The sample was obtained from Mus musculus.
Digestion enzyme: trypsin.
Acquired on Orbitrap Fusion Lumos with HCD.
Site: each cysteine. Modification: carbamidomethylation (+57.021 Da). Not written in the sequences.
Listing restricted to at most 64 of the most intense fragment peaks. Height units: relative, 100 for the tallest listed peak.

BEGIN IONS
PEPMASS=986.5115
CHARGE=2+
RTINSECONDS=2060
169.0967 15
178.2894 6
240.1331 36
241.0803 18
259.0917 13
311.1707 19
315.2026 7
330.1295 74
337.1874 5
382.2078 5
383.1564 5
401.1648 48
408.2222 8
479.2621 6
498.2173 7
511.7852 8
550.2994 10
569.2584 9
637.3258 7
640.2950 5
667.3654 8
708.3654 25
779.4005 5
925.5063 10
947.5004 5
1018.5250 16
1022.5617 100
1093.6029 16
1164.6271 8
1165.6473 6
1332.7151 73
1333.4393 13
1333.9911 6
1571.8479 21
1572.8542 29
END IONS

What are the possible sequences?
#1 [Acetyl]-SEAAPAAPAAAPPAEK[GG]APAK: very strong

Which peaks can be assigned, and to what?
y3+ at 315.2026, y8+ at 925.5063, y9+ at 1022.5617, y10+ at 1093.6029, y11+ at 1164.6271, y13+ at 1332.7151, y16+ at 1571.8479, b2+ at 259.0917, b3+ at 330.1295, b4+ at 401.1648, b5+ at 498.2173, b6+ at 569.2584, b7+ at 640.2950, b2-H2O+ at 241.0803, b4-H2O+ at 383.1564, int AP at 169.0967, int AAP at 240.1331, int AAPA at 311.1707, int PAAP at 337.1874, int PAAPA at 408.2222, int PAAPAA at 479.2621, int PPAEK[GG] at 637.3258, int PPAEK[GG]A at 708.3654, y16+ isotope at 1572.8542

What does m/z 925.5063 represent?
The ion observed at m/z 925.5063 is y8+. It represents the last 8 residues (PAEKAPAK), charge 1+.

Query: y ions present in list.
y3, y8, y9, y10, y11, y13 and y16.

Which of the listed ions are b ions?
b2, b3, b4, b5, b6 and b7.

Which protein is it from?
Histone H1.2 (H1-2, P15864), residues 2 to 21.